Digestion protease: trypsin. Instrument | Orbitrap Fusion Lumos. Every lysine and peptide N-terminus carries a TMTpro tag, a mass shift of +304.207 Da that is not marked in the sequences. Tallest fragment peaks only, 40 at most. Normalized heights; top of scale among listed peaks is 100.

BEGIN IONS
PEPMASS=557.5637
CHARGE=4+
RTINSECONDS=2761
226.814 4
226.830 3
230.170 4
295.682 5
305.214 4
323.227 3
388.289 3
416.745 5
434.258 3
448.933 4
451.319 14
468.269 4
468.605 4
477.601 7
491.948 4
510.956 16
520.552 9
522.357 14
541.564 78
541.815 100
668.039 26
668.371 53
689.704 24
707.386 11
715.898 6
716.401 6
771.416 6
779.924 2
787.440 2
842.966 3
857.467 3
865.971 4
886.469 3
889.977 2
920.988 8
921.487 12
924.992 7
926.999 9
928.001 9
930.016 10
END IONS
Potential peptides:
* ERLEALREEQM(ox)AK: probable
Mods: oxidation on M11
Molecular formula: C82[13C]14H165N23[15N]4O30S
Calculated mass: 2226.2287 Da
Precursor error: -1.4 ppm
Intensity explained: 53%
Bond coverage: 7 of 12
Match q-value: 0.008
Order taken from the database: L3-E4, A5-E9
Ions assigned: 295.682 b2^2 | 305.214 cleaved tag | 416.745 b4^2 | 434.258 b1 | 451.319 y1 | 477.601 b9^3 | 522.357 y2 | 541.564 parent-CH4SO^4 | 541.815 parent-CH4SO^4 13C | 707.386 b9-NH3^2 | 715.898 b9^2 | 716.401 b9^2 13C | 771.416 b10-NH3^2 | 779.924 b10^2